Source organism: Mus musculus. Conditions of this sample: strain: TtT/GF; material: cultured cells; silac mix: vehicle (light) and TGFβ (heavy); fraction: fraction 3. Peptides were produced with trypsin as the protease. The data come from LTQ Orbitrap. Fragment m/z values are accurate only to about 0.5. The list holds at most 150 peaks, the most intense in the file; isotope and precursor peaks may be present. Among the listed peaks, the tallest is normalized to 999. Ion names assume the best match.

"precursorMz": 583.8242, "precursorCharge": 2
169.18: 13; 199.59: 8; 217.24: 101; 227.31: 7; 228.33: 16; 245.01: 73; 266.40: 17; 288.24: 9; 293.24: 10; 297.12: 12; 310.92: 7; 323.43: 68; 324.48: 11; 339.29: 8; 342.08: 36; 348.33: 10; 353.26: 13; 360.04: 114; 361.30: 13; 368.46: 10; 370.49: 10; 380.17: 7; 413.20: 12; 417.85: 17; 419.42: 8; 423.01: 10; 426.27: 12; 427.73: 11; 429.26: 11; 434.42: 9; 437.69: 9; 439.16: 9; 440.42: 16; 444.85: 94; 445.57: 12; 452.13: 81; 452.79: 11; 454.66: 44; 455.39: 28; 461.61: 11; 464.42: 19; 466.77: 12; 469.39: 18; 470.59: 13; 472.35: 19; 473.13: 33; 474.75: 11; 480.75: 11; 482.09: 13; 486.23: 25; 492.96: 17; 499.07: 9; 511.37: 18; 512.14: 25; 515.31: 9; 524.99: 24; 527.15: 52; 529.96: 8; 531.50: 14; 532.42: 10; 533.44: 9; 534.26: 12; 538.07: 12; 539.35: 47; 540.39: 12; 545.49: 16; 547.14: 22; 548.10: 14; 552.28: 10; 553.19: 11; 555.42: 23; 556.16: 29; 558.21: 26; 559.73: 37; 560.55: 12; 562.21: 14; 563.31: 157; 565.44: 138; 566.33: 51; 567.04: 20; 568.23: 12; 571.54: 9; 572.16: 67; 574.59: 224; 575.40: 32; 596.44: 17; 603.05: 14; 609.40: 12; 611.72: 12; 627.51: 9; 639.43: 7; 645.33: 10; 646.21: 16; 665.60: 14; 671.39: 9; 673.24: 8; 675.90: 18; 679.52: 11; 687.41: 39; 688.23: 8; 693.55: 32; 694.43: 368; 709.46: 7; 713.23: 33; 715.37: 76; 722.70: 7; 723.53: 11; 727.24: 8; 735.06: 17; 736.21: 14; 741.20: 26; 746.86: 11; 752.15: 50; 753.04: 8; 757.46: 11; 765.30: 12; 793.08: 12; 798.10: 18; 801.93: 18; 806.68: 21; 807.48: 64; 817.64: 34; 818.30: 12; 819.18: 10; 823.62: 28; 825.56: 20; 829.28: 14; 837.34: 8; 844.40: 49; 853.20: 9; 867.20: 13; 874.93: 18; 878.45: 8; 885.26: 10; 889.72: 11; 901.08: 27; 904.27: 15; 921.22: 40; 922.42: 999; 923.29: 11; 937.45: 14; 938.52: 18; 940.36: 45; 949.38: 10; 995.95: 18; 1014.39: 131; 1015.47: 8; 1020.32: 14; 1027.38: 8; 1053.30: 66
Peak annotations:
452.13 → y4
694.43 → y6
807.48 → y7
922.42 → y8
527.15 → y9^2+
245.01 → b2
360.04 → b3
473.13 → b4
715.37 → b6
844.40 → b7
1014.39 → b9
563.31 → y5-H2O
342.08 → b3-H2O
217.24 → a2
558.21 → a5
574.59 → precursor-H2O^2+
923.29 → y8 13C
1015.47 → b9 13C
Sequence: LMDLLEEGLK[+6.0201] [confident, 99%]
Chemical formula: C45[13C]6H89N11O17S; Monoisotopic mass: 1165.6360 Da; Mass error: -1.8 ppm; Matched intensity: 51%; From protein: Arginine--tRNA ligase, cytoplasmic (Rars1, Q9D0I9); Species: Mus musculus; Residues the ladder does not order: L5-E6, G8-L9